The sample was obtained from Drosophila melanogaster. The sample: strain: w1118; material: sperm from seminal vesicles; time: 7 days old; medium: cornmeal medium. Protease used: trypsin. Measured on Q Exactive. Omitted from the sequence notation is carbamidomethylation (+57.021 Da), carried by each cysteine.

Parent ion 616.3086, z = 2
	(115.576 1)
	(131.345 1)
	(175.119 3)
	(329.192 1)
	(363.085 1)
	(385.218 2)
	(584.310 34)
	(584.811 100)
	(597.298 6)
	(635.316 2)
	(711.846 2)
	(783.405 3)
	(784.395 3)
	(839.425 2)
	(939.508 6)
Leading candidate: VERPDLEAM[+15.9949]R
Conf.: strong, 90%
Chemical formula: C50H86N16O18S
Theoretical neutral mass: 1230.6027 Da
Precursor error: -0.0 ppm
Intensity explained: 30%
Backbone bonds with an ion: 4 of 9
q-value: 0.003
From protein: Male fertility factor kl5 (kl-5, Q5LJN5)
Protein positions: 3665-3674
Order not shown by the fragments: V1-R3, P4-D5, L6-E7, A8-M9
Peak assignments: {"175.119": "y1+", "329.192": "y3-CH4SO+", "385.218": "b3+", "584.310": "prec-CH4SO++", "597.298": "b5+", "635.316": "y5+", "839.425": "b7+"}